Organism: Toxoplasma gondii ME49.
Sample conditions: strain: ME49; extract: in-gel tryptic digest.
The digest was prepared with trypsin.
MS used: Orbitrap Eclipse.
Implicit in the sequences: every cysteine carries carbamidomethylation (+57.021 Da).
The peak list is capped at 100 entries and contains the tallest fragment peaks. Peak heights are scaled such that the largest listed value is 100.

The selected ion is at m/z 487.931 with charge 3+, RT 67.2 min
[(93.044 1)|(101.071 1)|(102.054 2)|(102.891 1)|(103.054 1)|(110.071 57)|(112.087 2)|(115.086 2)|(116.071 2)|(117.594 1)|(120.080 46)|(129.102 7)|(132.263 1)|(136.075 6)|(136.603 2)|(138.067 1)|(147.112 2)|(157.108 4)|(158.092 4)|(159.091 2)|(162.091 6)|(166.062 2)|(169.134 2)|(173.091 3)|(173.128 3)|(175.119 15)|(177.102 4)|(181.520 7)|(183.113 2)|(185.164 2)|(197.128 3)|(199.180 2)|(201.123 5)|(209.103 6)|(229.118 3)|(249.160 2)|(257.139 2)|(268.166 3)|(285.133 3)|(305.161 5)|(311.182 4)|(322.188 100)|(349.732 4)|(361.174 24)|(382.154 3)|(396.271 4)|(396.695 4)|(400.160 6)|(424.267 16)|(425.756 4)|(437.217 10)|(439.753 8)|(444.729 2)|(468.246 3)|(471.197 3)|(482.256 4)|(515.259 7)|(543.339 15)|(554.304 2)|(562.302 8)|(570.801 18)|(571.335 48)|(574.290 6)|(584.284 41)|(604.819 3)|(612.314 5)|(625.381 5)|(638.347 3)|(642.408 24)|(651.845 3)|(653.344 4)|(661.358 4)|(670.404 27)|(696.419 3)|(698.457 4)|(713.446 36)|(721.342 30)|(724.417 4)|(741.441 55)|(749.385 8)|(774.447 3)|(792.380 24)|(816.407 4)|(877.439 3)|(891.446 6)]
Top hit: RPGLFVAHFDFR, 99%
Modifications: none | Calculated mass: 1460.7677 Da | Backbone bonds with an ion: 11 of 11 | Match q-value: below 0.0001 | Neutral mass: 1460.771 Da | Order not fixed by the main ion series: none
Fragment matches:
| m/z | ion |
|---|---|
| 110.071 | imm H |
| 112.087 | imm R-NH3 |
| 120.080 | imm F |
| 157.108 | y1-H2O |
| 158.092 | y1-NH3 |
| 175.119 | y1 |
| 209.103 | int(AH) |
| 257.139 | int(HF-CO) |
| 268.166 | int(PGL) |
| 285.133 | int(HF) |
| 305.161 | y2-NH3 |
| 311.182 | b3 |
| 322.188 | y2 |
| 361.174 | y5++ |
| 396.271 | a4 |
| 396.695 | y6++ |
| 400.160 | int(HFD) |
| 424.267 | b4 |
| 437.217 | y3 |
| 439.753 | b8++ |
| 471.197 | int(AHFD) |
| 482.256 | parent-NH3+++ |
| 543.339 | a5 |
| 554.304 | b5-NH3 |
| 570.801 | b10++ |
| 571.335 | b5 |
| 584.284 | y4 |
| 604.819 | y10++ |
| 642.408 | a6 |
| 653.344 | y11++ |
| 670.404 | b6 |
| 713.446 | a7 |
| 721.342 | y5 |
| 724.417 | b7-NH3 |
| 741.441 | b7 |
| 792.380 | y6 |
| 891.446 | y7 |